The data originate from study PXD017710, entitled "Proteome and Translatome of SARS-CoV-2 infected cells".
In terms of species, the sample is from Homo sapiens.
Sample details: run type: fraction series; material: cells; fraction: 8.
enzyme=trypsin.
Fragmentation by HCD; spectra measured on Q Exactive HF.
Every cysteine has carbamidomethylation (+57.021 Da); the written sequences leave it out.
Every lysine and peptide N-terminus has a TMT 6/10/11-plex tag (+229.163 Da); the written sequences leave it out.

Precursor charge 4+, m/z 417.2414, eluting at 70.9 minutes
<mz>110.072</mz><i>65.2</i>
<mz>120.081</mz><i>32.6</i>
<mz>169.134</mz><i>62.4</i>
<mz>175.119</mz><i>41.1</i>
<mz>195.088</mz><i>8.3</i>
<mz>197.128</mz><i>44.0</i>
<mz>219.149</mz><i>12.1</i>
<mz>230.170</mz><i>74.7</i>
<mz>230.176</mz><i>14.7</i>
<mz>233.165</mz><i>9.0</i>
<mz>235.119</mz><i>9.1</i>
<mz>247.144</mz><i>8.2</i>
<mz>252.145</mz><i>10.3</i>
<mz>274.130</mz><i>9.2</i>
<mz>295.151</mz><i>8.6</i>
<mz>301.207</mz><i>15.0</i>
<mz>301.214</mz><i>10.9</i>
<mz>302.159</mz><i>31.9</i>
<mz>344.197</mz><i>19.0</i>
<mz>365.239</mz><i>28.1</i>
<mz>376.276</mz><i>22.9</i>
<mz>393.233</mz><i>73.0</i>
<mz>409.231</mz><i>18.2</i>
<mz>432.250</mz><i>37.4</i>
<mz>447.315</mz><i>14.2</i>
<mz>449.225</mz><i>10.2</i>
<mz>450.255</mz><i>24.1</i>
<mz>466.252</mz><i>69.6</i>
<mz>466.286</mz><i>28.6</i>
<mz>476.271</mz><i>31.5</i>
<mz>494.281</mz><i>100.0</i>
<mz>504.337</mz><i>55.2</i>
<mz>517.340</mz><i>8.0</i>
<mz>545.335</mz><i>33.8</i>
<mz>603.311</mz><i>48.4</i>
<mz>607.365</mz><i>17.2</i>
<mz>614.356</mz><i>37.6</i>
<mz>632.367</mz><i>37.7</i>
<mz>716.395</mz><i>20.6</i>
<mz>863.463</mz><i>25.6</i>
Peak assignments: [(110.072, "imm(H)"), (120.081, "imm(F)"), (169.134, "internal-PV-CO"), (175.119, "y1"), (195.088, "internal-HG"), (197.128, "internal-PV"), (219.149, "internal-VF-CO"), (230.170, "intact tag"), (235.119, "internal-PH"), (247.144, "internal-VF"), (295.151, "y2-NH3"), (302.159, "y5 2+"), (344.197, "internal-PVF"), (365.239, "a1"), (393.233, "b1"), (409.231, "y3"), (449.225, "y4-NH3"), (466.252, "y4"), (466.286, "a2"), (476.271, "b2-H2O"), (494.281, "b2"), (603.311, "y5"), (607.365, "b3"), (716.395, "y6"), (863.463, "y7")]
Best candidate: YTLPVFLHGPHR (99%)
PTMs: only the fixed ones
Monoisotopic mass: 1664.9354 Da
Precursor error: +0.7 ppm
Matched intensity: 72%
Backbone bonds with an ion: 9 of 11
Species: Homo sapiens
Order taken from the database: P4-V5, P10-H11